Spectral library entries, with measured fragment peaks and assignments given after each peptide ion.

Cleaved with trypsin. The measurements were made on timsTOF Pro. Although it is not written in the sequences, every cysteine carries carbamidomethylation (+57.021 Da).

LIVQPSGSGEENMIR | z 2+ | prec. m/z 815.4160
227.173	5	b2
326.242	3	b3
341.218	3	internal IVQ
343.270	2	?
426.304	1	a4
440.174	1	?
454.299	6	b4
515.209	1	internal PSGSGE
533.287	2	y4
540.743	2	?
608.227	1	?
626.240	1	?
635.279	1	?
636.771	1	?
652.797	7	y12 2+
662.328	3	y5
693.816	1	y13-NH3 2+
694.319	2	y13-NH3 2+ M+1
702.831	2	?
782.431	2	b8
791.366	2	y6
806.407	2	precursor-H2O 2+
830.378	1	y7-H2O
848.389	7	y7
935.424	3	y8
992.441	3	y9
1029.594	1	?
1079.476	7	y10
1131.503	1	?
1158.516	6	y11-H2O
1176.527	100	y11
1286.572	22	y12-H2O
1304.589	6	y12
1368.613	4	?
1403.665	3	y13
1610.816	2	?
1628.766	4	?
1629.825	9	precursor
Probability correct: 99%

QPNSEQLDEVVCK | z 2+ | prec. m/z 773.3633
286.101	4	?
307.141	3	y2
323.134	3	b3-NH3
392.155	11	?
406.211	12	y3
410.165	8	b4-NH3
486.218	4	internal EQLD
505.276	5	y4
521.194	4	?
539.208	11	b5-NH3
556.230	3	b5
634.316	9	y5
667.266	8	b6-NH3
683.352	3	?
690.331	3	?
749.346	17	y6
756.353	3	?
763.314	6	?
780.345	10	b7-NH3
828.323	5	?
845.333	8	?
862.433	12	y7
894.392	7	b8-H2O
973.456	4	y8-NH3
990.489	13	y8
1122.509	4	b10-H2O
1123.499	7	b10-NH3
1206.561	3	y10
1221.572	3	b11-H2O
1320.598	4	y11
1417.656	14	y12
1462.684	4	?
1480.697	7	?
1527.635	10	?
1527.706	100	?
1530.712	10	?
1531.656	3	?
1544.626	10	?
1544.702	64	?
1546.777	7	?
Probability correct: 99%

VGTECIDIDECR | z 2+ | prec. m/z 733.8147
335.147	5	y2
359.194	6	a4
369.176	11	b4-H2O
387.183	5	b4
391.131	5	?
448.146	4	internal GTEC
464.192	12	y3
500.178	4	?
504.204	5	?
519.224	4	a5
529.204	7	b5-H2O
540.725	9	y8 2+
547.215	6	b5
579.216	47	y4
605.241	5	y9 2+
613.266	5	?
632.319	4	?
637.285	4	?
642.284	8	b6-H2O
646.760	4	y10-H2O 2+
647.264	7	y10-H2O 2+ M+1
656.272	5	?
666.780	5	?
675.278	6	y5-NH3
692.299	35	y5
715.801	4	?
735.848	4	?
789.338	5	?
807.327	100	y6
920.409	42	y7
920.451	5	?
1080.440	49	y8
1209.481	6	y9
1223.475	5	?
1224.482	6	?
1367.558	11	y11
1448.605	34	?
1466.615	70	precursor
1466.720	18	?
1984.868	6	?
Probability correct: 99%